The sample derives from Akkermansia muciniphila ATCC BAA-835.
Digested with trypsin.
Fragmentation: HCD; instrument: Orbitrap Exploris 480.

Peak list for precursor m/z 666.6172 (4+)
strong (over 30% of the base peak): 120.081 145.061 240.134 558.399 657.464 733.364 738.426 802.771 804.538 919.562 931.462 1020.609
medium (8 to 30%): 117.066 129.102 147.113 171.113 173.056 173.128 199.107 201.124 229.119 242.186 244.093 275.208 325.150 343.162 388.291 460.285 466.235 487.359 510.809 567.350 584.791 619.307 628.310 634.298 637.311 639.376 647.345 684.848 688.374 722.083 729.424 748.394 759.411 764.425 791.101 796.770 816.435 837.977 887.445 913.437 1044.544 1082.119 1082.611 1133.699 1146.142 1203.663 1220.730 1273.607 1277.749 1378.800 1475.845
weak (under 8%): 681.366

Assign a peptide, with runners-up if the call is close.
GSLN[Deamidated]GASFRVPTPTGSLTDFVAVLKK
Confidence in the match: high

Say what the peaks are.
147.113 [y1]; 275.208 [y2]; 388.291 [y3]; 487.359 [y4]; 558.399 [y5]; 657.464 [y6]; 804.538 [y7]; 919.562 [y8]; 460.285 [y8++]; 1020.609 [y9]; 510.809 [y9++]; 1133.699 [y10]; 567.350 [y10++]; 1220.730 [y11]; 1277.749 [y12]; 639.376 [y12++]; 1378.800 [y13]; 1475.845 [y14]; 738.426 [y14++]; 1082.119 [y20++]; 1146.142 [y22++]; 764.425 [y22+++]; 1203.663 [y23++]; 802.771 [y23+++]; 145.061 [b2]; 129.102 [y1-H2O]; 729.424 [y14-H2O++]; 240.134 [b3-H2O]; 684.848 [b14-H2O++]; 117.066 [a2]; 171.113 [int(VA)]; 173.056 [int(N[Deamidated]G)]; 173.128 [int(SL-CO)]; 199.107 [int(PT)]; 201.124 [int(SL)]; 229.119 [int(LN[Deamidated])]; 242.186 [int(LK)]; 244.093 [int(N[Deamidated]GA)]; 343.162 [int(PTGS)]; 120.081 [immonium F]

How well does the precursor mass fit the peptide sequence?
The theoretical value, m/z 666.6155, yields a relative error of +2.5 ppm.

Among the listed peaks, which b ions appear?
b2.

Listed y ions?
y1, y2, y3, y4, y5, y6, y7, y8, y9, y10, y11, y12, y13, y14, y20, y22 and y23.